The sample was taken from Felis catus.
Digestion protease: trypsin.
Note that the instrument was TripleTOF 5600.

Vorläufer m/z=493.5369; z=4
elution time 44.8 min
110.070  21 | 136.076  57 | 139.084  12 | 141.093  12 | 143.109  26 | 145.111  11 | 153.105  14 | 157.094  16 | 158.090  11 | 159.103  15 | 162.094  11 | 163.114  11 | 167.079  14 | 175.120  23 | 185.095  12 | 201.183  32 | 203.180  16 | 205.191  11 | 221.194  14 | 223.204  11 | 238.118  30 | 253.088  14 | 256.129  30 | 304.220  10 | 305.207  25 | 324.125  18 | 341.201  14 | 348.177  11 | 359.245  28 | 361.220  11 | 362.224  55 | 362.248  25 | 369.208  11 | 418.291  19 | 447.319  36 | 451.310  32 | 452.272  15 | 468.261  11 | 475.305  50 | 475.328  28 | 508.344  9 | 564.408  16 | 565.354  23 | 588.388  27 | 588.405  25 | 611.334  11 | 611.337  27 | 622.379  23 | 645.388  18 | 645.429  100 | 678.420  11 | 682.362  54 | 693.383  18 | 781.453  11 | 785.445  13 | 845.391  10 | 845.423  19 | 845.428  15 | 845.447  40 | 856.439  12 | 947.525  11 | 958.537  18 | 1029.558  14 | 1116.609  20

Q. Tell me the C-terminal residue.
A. Arginine, symbol R.

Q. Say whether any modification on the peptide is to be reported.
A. Yes - an iTRAQ 8-plex tag on the N-terminus.

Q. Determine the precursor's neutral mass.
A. The value is 1970.118 Da, the product of (m/z − 1.00728) and 4.

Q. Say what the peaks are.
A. 175.120 is y1, 359.245 is y3, 611.334 is y5, 682.362 is y6, 845.428 is y7, 1029.558 is y9, 1116.609 is y10, 475.328 is b2, 588.405 is b3, 645.429 is b4, 158.090 is y1-NH3, 447.319 is a2, 238.118 is internal PSA-H2O, 256.129 is internal PSA, 110.070 is immonium H, 136.076 is immonium Y

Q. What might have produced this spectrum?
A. [+304.2054]-GLLGIPSALYAHDALR
Conf.: 0.99
Other contenders: none

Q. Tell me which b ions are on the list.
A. b2, b3 and b4.